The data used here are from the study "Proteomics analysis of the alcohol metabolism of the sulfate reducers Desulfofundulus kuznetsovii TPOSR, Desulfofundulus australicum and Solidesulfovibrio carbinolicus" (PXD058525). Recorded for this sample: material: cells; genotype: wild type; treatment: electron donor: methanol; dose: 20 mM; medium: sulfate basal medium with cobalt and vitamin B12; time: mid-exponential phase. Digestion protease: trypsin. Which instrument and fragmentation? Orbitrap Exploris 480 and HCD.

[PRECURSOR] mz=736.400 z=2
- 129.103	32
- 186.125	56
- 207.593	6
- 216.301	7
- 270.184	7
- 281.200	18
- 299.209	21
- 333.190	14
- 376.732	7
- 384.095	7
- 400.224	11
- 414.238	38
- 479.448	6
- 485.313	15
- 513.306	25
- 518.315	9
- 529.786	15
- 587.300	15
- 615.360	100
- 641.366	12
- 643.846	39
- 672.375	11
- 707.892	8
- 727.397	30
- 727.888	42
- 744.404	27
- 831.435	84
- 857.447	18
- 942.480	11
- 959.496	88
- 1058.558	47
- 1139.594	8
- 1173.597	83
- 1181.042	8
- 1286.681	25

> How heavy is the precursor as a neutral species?
The neutral mass is 1470.785 Da, from (m/z − 1.00728) × 2.

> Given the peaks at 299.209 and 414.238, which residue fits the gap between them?
The gap comes to 115.029. The residue that fits is aspartate (D), residue mass 115.027.

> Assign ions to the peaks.
186.13 = b2+, 281.20 = b3-H2O+, 299.21 = b3+, 333.19 = y3+, 414.24 = b4+, 485.31 = a5+, 513.31 = b5+, 529.79 = y10++, 587.30 = y11++, 615.36 = y6+, 641.37 = b6+, 643.85 = y12++, 707.89 = y13++, 727.40 = parent-H2O++, 727.89 = parent-NH3++, 744.40 = y7+, 831.44 = y8+, 857.45 = b8+, 942.48 = y9-NH3+, 959.50 = y9+, 1058.56 = y10+, 1173.60 = y11+, 1286.68 = y12+

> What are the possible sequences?
GKIDVQSEPGKGTR
Estimated confidence: 99%